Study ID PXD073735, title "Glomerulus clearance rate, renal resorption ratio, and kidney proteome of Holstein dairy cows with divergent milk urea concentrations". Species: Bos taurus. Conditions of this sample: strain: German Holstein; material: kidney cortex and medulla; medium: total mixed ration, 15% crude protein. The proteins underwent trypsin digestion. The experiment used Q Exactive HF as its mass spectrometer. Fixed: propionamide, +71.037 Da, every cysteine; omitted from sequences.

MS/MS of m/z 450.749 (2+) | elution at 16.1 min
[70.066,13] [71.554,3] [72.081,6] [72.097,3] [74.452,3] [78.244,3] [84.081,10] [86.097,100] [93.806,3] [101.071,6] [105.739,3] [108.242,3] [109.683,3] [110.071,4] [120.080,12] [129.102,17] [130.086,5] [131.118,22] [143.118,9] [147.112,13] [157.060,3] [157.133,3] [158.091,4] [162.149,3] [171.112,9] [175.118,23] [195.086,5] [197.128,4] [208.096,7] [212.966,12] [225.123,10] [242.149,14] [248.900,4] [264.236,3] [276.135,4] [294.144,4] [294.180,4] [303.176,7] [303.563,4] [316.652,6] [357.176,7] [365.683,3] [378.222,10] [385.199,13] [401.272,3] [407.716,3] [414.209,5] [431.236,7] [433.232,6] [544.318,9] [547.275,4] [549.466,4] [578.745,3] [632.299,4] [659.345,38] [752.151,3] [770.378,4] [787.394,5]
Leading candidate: LQDIQQR - secure
Modified residues: none | Molecular formula: C37H65N13O13 | Monoisotopic mass: 899.4825 Da | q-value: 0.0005 | From protein: Hypoxia-inducible factor 1-alpha inhibitor (HIF1AN, F1MG82)
Assigned peaks: imm L/I 86.097 | imm Q 101.071 | y1-NH3 158.091 | y1 175.118 | b2-NH3 225.123 | b2 242.149 | y2 303.176 | b3 357.176 | y6-H2O++ 385.199 | y3-NH3 414.209 | y3 431.236 | y4 544.318 | y5 659.345 | y6-NH3 770.378